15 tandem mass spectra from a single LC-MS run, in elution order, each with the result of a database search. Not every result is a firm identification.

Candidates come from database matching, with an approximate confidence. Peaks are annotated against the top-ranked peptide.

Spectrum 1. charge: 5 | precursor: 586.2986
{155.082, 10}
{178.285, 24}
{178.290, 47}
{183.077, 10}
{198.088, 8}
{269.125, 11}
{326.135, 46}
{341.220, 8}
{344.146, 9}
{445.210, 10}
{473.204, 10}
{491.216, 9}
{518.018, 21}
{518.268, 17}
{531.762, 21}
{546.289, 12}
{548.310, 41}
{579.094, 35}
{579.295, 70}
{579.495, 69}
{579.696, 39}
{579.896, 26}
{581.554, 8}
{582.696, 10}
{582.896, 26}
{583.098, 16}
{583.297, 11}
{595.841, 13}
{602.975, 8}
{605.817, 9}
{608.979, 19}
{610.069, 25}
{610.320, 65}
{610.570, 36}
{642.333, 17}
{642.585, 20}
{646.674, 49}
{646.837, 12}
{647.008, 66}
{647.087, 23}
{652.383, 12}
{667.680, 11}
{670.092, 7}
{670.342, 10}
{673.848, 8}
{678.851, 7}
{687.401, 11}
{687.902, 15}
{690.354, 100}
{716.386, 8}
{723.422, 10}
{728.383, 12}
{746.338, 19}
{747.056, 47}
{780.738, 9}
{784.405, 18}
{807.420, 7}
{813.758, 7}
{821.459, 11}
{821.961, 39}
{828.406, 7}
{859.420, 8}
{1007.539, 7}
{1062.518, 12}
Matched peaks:
690.354: y18^3+
579.295: y10-H2O^2+
647.008: y17^3+ isotope
646.674: y17^3+
747.056: y20^3+
326.135: b3-H2O
582.896: precursor-NH3^5+
531.762: y9^2+
608.979: y16^3+
746.338: b7
583.098: precursor-NH3^5+ isotope
1062.518: y9
583.297: precursor-NH3^5+ 2nd isotope
582.696: precursor-H2O^5+
183.077: b2-H2O
473.204: b4-H2O
344.146: b3
491.216: b4
780.738: y21^3+
859.420: b8
828.406: y7
Hits:
1. EAE(me)FPTGIMLEQHAIAIPHC(cam)EAIHAK | 35%
2. E(me)AEFPTGIMLEQHAIAIPHC(cam)EAIHAK | 5%
3. something unlisted | 60%

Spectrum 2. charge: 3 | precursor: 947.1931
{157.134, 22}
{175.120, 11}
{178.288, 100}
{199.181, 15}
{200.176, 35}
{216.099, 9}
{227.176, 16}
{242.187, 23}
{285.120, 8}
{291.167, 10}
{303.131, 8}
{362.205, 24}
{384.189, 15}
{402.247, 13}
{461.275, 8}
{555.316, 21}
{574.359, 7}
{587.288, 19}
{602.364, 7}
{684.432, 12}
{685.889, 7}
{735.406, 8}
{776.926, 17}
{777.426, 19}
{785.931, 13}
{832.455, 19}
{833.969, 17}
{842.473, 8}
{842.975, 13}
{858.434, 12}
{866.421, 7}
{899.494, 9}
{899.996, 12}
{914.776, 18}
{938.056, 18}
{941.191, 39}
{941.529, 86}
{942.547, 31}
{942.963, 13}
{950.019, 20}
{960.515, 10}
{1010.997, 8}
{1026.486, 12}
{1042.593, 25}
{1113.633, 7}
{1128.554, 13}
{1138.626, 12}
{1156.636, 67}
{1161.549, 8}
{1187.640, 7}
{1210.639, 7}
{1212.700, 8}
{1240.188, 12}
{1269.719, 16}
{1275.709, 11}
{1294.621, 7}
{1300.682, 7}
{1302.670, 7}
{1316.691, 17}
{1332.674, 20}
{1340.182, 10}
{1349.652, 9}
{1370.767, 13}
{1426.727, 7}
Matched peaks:
941.529: precursor-H2O^3+ isotope
1156.636: y12
941.191: precursor-H2O^3+
1042.593: y11
362.205: y4
950.019: b18^2+
777.426: b15-H2O^2+ isotope
776.926: b15-H2O^2+
227.176: b2
1269.719: y13
199.181: a2
1370.767: y14
785.931: b15^2+
842.975: b16^2+ isotope
899.996: b17^2+ isotope
1138.626: y12-H2O
684.432: b6
291.167: y3
899.494: b17^2+
216.099: int(NT)
842.473: b16^2+
1212.700: b11
735.406: b14^2+
461.275: y5
1113.633: b10
685.889: y14^2+
574.359: y6
Hits:
1. IILSKEPQGFVADATINTPNGVLVASGK | 90%
Modifications: none; Intensity explained: 46%; Cleavages seen: 13 of 27; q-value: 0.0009

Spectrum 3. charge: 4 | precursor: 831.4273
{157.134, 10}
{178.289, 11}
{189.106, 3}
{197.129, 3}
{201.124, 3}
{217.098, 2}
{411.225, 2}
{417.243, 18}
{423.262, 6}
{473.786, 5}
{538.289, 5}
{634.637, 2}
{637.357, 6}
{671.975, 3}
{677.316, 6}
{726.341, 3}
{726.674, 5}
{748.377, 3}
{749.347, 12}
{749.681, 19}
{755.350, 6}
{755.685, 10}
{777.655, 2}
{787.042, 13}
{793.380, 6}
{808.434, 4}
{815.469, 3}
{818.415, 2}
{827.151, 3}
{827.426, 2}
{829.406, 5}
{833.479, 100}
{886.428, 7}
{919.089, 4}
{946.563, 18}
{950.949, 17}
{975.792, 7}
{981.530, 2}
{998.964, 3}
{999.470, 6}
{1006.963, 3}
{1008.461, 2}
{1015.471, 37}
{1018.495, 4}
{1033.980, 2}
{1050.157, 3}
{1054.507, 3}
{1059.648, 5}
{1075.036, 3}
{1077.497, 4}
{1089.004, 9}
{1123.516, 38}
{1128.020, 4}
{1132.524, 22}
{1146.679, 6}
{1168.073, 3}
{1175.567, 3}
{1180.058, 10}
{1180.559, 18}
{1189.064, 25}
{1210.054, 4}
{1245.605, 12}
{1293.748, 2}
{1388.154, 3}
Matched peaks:
833.479: y7
1123.516: b20-H2O^2+
1015.471: b18^2+
1189.064: b21^2+
1132.524: b20^2+
417.243: y7^2+
1180.559: b21-NH3^2+
946.563: y8
950.949: b17^2+
1245.605: b22^2+
1180.058: b21-H2O^2+
755.685: b20^3+ isotope
1089.004: b19^2+
886.428: b16^2+
677.316: b18^3+
755.350: b20^3+
1146.679: y10
423.262: y3
637.357: y5
538.289: y4
473.786: y8^2+
829.406: b15^2+
1059.648: y9
726.674: b19^3+ isotope
197.129: int(PV)
201.124: int(VT)
1006.963: b18-NH3^2+
726.341: b19^3+
1293.748: y11
411.225: int(PVVN(deam))
981.530: b9
Hits:
1. VMVTSHLGRPTEGEYNEEFSLLPVVN(deam)YLK | 90%
Modifications: deamidation on N26; Intensity explained: 72%; Cleavages seen: 12 of 28; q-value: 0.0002

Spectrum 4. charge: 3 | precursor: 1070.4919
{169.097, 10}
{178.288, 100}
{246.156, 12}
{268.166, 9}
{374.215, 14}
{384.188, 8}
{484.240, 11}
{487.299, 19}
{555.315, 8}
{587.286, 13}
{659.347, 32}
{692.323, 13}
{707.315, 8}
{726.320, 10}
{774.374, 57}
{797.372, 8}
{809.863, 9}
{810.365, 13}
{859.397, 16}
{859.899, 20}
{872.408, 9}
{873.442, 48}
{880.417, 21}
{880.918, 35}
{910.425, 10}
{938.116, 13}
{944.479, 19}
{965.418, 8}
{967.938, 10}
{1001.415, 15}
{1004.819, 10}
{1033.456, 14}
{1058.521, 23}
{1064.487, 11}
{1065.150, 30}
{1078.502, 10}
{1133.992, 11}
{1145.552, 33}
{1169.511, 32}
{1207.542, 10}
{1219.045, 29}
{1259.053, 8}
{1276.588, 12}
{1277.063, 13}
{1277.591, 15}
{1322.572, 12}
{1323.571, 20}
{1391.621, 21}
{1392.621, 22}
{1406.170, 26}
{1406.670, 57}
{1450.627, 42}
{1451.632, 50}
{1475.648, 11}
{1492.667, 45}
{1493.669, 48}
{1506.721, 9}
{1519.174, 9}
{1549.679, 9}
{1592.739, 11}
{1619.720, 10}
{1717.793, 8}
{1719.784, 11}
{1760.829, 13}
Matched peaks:
774.374: y7
1451.632: b12 isotope
873.442: y8
1493.669: y14 isotope
1492.667: y14
1450.627: b12
880.918: y17^2+ isotope
1145.552: y11
659.347: y6
1058.521: y10
1392.621: y13 isotope
880.417: y17^2+
1391.621: y13
859.899: b15^2+ isotope
944.479: y9
487.299: y4
859.397: b15^2+
1277.591: y12 isotope
374.215: y3
810.365: b14^2+ isotope
692.323: b5
246.156: y2
1276.588: y12
1322.572: b11
1475.648: y14-NH3
1064.487: b9
484.240: int(PAVTD)
1207.542: b10
809.863: b14^2+
268.166: int(PAV)
1717.793: b15
965.418: b8
Hits:
1. YMHLFSGEVE(me)DQPAVTDMSNAVDGDLQAR | 80%
2. something unlisted | 20%

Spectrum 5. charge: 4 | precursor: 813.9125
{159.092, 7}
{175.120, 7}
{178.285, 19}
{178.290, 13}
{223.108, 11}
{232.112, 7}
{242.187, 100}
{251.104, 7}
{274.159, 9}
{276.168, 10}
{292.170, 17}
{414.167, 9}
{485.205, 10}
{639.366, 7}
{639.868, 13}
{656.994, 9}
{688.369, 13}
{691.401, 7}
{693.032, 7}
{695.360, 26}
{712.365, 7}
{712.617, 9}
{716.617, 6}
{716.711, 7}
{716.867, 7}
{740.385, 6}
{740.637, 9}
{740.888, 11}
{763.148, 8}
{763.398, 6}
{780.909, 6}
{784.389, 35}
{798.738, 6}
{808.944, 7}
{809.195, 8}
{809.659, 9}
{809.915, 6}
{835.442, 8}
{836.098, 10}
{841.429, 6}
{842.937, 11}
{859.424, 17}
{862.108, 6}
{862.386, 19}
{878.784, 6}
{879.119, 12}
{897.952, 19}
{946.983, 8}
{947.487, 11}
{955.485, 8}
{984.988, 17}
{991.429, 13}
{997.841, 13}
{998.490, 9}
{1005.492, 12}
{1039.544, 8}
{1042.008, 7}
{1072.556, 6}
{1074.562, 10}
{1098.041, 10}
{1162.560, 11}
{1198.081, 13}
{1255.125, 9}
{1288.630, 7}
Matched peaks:
242.187: b2
862.386: y7
991.429: y8
947.487: b17^2+ isotope
1074.562: b20^2+
946.983: b17^2+
693.032: b19^3+
716.711: b20^3+
175.120: y1
Hits:
1. IKSYHDYGTFTPLQVAAIAALEGDQQC(cam)VR as its M+1 isotope | 90%
Modifications: carbamidomethylation on C27; Intensity explained: 24%; Cleavages seen: 7 of 28; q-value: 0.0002

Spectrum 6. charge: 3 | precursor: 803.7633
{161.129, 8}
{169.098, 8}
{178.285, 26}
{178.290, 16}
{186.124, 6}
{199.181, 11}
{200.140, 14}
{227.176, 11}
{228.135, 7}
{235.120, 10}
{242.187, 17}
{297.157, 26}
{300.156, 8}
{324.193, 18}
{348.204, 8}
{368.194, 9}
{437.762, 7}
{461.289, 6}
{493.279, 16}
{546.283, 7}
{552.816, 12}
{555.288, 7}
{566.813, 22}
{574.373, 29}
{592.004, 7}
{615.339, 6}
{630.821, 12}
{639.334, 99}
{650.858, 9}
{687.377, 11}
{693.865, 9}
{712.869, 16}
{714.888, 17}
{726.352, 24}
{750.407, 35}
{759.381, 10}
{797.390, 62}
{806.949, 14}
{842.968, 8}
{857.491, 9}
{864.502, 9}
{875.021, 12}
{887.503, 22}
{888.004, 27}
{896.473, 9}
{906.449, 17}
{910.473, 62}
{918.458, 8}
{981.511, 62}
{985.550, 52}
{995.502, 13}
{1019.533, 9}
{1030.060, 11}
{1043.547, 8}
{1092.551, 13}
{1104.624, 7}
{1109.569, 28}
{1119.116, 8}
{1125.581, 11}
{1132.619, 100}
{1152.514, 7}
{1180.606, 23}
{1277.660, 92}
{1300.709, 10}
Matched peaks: no assignments
Hits: no confident match

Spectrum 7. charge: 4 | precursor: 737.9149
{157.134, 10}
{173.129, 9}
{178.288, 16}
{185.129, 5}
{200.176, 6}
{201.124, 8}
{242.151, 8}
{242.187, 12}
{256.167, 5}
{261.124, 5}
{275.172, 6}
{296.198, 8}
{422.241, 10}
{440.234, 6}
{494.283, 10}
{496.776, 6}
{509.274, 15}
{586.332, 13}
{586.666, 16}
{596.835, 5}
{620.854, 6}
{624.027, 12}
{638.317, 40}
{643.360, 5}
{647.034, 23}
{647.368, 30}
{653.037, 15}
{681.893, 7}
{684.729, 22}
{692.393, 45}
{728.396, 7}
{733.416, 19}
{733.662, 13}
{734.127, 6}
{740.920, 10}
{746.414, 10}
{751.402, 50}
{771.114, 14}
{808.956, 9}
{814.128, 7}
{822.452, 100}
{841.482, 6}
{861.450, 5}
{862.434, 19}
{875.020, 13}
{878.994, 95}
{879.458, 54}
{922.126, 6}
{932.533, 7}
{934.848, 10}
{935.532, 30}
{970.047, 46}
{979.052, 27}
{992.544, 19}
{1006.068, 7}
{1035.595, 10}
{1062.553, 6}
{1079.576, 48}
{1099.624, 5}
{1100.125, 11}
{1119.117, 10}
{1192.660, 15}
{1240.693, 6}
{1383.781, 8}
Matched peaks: no assignments
Hits: unidentified

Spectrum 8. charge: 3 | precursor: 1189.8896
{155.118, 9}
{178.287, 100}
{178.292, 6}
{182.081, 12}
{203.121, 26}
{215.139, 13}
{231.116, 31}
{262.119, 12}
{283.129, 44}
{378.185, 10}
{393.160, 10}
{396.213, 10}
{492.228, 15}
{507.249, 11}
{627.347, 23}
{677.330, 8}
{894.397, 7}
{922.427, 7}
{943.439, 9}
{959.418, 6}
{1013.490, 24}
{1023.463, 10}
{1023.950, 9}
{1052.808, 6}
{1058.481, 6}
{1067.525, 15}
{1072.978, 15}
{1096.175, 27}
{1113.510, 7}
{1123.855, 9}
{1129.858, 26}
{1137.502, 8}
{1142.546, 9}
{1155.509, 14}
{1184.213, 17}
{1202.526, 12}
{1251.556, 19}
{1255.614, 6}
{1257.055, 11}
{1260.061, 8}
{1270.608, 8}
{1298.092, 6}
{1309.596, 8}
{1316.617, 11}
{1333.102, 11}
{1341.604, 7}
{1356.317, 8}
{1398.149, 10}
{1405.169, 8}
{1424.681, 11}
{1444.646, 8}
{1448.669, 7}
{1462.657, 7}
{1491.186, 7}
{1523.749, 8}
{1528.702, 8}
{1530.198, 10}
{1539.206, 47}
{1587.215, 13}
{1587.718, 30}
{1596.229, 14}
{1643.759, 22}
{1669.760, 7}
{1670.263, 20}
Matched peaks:
283.129: y2
231.116: b2
1587.718: y28-NH3^2+ isotope
203.121: a2
1251.556: b22^2+
1184.213: precursor-NH3^3+
492.228: b4
1072.978: b19^2+
1587.215: y28-NH3^2+
182.081: y1
396.213: y3
378.185: b3
393.160: int(MFN)
1444.646: b25^2+
1137.502: b20^2+
959.418: b17^2+
Hits:
1. VMFNPGDTITSHDGWQMQVEEVKEENGLLTY | 90%
Modifications: none; Intensity explained: 30%; Cleavages seen: 11 of 30; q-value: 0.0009

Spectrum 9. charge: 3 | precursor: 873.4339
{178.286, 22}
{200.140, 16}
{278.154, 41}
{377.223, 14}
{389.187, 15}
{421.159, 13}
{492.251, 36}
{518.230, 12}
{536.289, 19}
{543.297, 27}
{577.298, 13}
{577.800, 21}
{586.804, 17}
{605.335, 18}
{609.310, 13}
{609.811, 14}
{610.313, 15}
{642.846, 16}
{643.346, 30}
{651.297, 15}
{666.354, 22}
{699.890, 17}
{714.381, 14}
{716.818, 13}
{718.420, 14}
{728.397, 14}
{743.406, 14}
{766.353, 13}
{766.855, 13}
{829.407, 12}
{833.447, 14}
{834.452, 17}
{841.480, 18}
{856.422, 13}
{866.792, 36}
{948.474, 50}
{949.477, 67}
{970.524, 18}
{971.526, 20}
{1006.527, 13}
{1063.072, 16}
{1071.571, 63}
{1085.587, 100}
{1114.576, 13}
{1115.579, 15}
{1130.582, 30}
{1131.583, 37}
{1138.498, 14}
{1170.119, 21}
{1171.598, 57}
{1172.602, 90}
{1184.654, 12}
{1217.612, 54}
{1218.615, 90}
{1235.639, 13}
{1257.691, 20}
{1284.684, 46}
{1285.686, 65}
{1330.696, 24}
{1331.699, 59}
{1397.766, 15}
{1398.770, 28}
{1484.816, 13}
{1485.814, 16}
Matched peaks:
1085.587: y9
1285.686: y11
643.346: y11^2+
543.297: y9^2+
1184.654: y10
Hits:
1. DAWAPDGADGIVYTVDWEGKPVVR as its M+2 isotope | 55%
2. something unlisted | 45%

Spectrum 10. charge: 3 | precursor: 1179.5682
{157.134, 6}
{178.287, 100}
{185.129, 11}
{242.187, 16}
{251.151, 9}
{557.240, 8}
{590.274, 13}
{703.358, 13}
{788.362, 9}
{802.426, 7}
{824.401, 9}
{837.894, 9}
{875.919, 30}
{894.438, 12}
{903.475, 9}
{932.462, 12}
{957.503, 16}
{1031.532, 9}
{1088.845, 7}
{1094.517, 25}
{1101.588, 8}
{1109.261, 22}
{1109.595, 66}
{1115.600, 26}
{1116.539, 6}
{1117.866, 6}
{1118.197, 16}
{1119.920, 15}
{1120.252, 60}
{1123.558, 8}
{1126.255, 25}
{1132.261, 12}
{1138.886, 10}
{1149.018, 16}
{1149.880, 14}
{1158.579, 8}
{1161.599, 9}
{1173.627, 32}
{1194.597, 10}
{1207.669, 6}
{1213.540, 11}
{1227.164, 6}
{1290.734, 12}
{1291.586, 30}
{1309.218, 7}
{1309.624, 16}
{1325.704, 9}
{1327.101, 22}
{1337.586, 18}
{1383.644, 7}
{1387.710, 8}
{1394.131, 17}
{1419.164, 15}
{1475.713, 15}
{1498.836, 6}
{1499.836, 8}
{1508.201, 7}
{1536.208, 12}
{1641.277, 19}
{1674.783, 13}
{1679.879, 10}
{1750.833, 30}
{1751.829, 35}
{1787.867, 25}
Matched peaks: no assignments
Hits: unassigned

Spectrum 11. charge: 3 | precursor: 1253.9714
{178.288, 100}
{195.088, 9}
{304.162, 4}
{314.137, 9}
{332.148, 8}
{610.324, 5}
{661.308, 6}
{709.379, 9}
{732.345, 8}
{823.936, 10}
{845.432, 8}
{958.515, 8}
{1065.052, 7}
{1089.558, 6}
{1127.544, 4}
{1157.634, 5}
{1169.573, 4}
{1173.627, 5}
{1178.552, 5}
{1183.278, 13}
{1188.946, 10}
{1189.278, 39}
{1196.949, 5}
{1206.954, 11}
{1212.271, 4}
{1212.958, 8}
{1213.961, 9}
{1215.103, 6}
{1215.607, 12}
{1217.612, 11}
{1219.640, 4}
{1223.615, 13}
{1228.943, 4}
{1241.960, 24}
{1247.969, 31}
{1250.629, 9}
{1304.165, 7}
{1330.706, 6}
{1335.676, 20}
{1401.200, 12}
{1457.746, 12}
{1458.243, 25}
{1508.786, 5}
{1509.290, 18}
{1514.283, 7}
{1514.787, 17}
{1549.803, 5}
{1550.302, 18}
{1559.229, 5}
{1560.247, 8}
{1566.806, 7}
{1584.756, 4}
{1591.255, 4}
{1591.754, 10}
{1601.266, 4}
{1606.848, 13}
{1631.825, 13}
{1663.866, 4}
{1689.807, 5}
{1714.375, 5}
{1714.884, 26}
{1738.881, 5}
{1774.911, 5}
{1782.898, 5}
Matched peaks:
1189.278: y33^3+ isotope
1247.969: precursor-NH3^3+
1714.884: y32^2+ isotope
1458.243: y27^2+ isotope
1335.676: y25^2+
1550.302: y29^2+ isotope
1514.787: y28^2+ isotope
1457.746: y27^2+
1401.200: y26^2+
1215.607: b24^2+ isotope
1188.946: y33^3+
709.379: y12^2+
195.088: b2
314.137: b3-H2O
1250.629: y23^2+
732.345: b7
845.432: b8
958.515: b9
332.148: b3
1065.052: y19^2+
1514.283: y28^2+
661.308: b6
1215.103: b24^2+
1089.558: b10
1330.706: b13
1549.803: y29^2+
1714.375: y32^2+
1782.898: y33^2+
304.162: y2
1663.866: b32^2+
Hits:
1. GHHTDIAIIMGLAGNEPATVDIDSIPGFIRDVEER as its M+1 isotope | 90%
Modifications: none; Intensity explained: 49%; Cleavages seen: 14 of 34; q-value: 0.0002

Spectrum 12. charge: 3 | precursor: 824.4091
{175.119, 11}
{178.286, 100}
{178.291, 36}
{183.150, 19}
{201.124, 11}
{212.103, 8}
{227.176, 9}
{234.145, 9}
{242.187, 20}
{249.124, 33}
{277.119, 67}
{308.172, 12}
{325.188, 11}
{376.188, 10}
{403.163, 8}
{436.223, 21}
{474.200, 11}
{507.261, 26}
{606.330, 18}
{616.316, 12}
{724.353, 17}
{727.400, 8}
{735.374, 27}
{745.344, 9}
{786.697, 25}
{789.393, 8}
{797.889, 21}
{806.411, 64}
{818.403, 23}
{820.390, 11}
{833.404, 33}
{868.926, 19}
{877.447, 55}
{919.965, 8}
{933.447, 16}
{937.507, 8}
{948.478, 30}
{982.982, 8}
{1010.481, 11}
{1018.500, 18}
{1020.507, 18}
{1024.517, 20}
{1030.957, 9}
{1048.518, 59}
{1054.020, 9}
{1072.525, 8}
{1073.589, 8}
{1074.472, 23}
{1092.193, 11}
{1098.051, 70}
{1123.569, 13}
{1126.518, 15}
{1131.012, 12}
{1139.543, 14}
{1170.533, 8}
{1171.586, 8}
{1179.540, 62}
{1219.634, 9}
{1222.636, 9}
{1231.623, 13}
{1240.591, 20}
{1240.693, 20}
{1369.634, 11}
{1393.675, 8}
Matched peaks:
1098.051: y21^2+
277.119: b2
806.411: y8
1048.518: y20^2+
877.447: y9
249.124: a2
833.404: b15^2+
948.478: y18^2+
735.374: y7
507.261: y5
818.403: precursor-H2O^3+
436.223: y4
797.889: b14^2+
1240.591: y12
1024.517: y10
868.926: b16^2+
606.330: y6
1018.500: b19^2+
724.353: b13^2+
933.447: b17^2+
1139.543: y11
1231.623: b11
616.316: b11^2+
1369.634: y13
376.188: b3
234.145: y2
1054.020: b20^2+
982.982: b18^2+
919.965: y17^2+
Hits:
1. FEVGE(me)GIEKVETDFAAEVAAMSK | 85%
2. something unlisted | 15%
Modifications: methylation on E5; Intensity explained: 57%; Cleavages seen: 16 of 22; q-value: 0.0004

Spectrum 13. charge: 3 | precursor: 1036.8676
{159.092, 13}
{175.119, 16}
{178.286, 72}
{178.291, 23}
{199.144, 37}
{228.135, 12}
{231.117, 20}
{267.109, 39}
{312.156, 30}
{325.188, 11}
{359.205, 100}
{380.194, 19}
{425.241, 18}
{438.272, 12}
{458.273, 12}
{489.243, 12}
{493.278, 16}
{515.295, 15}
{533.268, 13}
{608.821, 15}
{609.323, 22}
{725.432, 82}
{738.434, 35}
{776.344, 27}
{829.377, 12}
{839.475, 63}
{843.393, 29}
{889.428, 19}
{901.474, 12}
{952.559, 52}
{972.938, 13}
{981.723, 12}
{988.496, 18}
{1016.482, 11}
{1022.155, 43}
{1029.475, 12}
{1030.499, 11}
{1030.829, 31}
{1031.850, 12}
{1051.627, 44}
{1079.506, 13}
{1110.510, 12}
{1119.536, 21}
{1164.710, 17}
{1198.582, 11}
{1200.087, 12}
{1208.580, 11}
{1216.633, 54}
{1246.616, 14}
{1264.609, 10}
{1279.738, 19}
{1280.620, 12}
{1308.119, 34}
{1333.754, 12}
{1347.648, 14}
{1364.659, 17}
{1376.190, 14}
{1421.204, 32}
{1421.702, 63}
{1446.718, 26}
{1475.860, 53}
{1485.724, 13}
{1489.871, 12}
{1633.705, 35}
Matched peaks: no assignments
Hits: unidentified

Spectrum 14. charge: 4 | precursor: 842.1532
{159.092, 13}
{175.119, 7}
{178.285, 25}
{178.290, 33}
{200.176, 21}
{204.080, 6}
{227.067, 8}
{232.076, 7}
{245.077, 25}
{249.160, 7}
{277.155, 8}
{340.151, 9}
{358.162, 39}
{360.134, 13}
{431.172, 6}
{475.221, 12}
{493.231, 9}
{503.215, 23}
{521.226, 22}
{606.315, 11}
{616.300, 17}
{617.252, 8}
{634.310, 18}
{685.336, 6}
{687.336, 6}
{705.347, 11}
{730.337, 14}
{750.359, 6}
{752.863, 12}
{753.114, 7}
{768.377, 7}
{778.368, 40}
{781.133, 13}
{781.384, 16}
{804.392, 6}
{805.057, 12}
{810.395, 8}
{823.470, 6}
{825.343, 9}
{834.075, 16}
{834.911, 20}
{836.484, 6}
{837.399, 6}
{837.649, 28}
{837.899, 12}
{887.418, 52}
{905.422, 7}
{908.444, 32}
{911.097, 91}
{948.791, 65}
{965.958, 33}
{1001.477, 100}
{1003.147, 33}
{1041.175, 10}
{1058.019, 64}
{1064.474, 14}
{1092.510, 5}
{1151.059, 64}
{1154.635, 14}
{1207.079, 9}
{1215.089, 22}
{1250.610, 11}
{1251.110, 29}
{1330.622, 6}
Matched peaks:
1001.477: y17^2+
911.097: y23^3+
948.791: y24^3+
1151.059: y19^2+
1058.019: y18^2+
887.418: y22^3+
778.368: y13^2+
358.162: b3
965.958: y16^2+
1003.147: y25^3+
908.444: y15^2+
1251.110: y21^2+ isotope
837.649: precursor-NH3^4+
245.077: b2
503.215: b4-H2O
1215.089: y20^2+
521.226: b4
834.911: y14^2+
634.310: b5
616.300: b5-H2O
834.075: y21^3+
1064.474: b9
159.092: imm W
360.134: int(C(cam)AQ)
837.899: precursor-NH3^4+ isotope
705.347: b6
606.315: a5
1250.610: y21^2+
493.231: a4
340.151: b3-H2O
277.155: int(LY)
810.395: y20^3+
227.067: b2-H2O
175.119: y1
232.076: int(AC(cam))
249.160: int(LY-CO)
837.399: precursor-H2O^4+
431.172: int(AC(cam)AQ)
1330.622: y22^2+
687.336: b6-H2O
685.336: y11^2+
204.080: int(AC(cam)-CO)
Hits:
1. EDLYLAC(cam)AQWIADFIGEQFRPHAEEAER as its M+1 isotope | 99%
Modifications: carbamidomethylation on C7; Intensity explained: 80%; Cleavages seen: 16 of 27; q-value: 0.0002

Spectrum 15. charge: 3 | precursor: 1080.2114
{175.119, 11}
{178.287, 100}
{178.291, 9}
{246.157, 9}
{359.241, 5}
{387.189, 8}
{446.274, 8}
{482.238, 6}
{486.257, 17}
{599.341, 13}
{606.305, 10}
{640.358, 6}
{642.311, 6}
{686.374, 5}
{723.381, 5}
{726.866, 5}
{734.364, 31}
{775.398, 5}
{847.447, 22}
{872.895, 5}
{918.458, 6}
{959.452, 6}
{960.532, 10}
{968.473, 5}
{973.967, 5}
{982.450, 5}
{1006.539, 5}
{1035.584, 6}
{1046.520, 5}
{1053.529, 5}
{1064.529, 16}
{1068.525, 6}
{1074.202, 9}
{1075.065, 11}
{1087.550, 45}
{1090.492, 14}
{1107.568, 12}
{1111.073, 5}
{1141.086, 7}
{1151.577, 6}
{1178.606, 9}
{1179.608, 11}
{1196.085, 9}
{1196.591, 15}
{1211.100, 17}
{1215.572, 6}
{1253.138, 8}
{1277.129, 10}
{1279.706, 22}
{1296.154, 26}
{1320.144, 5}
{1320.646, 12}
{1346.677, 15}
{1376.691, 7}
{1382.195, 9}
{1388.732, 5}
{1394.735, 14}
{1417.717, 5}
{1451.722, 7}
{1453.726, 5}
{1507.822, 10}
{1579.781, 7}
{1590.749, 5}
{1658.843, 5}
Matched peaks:
1087.550: y18^2+
734.364: y6
847.447: y7
486.257: b5
1064.529: b10
599.341: b6
1107.568: y9
1320.646: y22^2+ isotope
175.119: y1
1179.608: y10 isotope
606.305: y5
960.532: y8
246.157: y2
1074.202: precursor-NH3^3+
1178.606: y10
446.274: y4
387.189: b4
1579.781: y13
1376.691: y23^2+
1451.722: y12
918.458: b9-H2O
482.238: int(QPQQ)
1151.577: y19^2+
1046.520: b10-H2O
1320.144: y22^2+
359.241: y3
686.374: b7
1658.843: b15
723.381: int(PQQQLQ)
Hits:
1. SGIEVLSSYQPQQQLQC(cam)LAM(ox)LIQC(cam)SLAR as its M+1 isotope | 99%
Modifications: carbamidomethylation on C17, oxidation on M20 and carbamidomethylation on C24; Intensity explained: 45%; Cleavages seen: 18 of 27; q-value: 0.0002

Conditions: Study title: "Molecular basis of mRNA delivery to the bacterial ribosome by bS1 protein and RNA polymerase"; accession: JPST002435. Source organism: Escherichia coli. The study examines how the 30S ribosomal subunit is recruited to mRNAs by ribosomal protein bS1 and RNA polymerase, combining cryo-EM, single-molecule fluorescence and whole-cell cross-linking mass spectrometry. These runs are peptide size-exclusion fractions of one cross-linked E. coli sample enriched by RNA polymerase (RpoB) pull-down, each injected once or twice. Digest: trypsin. These are HCD spectra acquired on Orbitrap Fusion Lumos.